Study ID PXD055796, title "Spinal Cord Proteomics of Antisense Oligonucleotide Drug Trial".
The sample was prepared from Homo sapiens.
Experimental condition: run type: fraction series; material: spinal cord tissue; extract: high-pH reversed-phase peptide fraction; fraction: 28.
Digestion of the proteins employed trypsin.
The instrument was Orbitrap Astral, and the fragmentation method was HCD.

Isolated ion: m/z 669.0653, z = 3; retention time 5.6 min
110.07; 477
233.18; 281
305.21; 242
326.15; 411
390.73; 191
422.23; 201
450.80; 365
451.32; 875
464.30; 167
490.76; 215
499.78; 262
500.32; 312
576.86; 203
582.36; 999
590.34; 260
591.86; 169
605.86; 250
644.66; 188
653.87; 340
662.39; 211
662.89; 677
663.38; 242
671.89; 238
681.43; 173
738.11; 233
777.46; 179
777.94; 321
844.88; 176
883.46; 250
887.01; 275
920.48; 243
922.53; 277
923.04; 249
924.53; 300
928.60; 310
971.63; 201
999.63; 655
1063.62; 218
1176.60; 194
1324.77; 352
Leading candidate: [TMTpro]-RPGSLLAPNNVMK[TMTpro] [99%]
PTMs: a TMTpro tag on the N-terminus and a TMTpro tag on K13 | Formula: C76[13C]14H155N21[15N]4O23S | Calculated mass: 2004.1799 Da | Precursor mass error: -2.9 ppm | Cleavages seen: 6 of 12 | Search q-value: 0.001 | Species: Homo sapiens | Measured neutral mass: 2004.174 Da
Annotation:
whole tag	305.21
internal-PNN	326.15
y1	451.32
b7^2	500.32
y2	582.36
b9^2	605.86
b10-H2O^2	653.87
b10^2	662.89
precursor-NH3^3	663.38
y3	681.43
b12^2	777.94
b6	928.60
a7	971.63
b7	999.63
b10	1324.77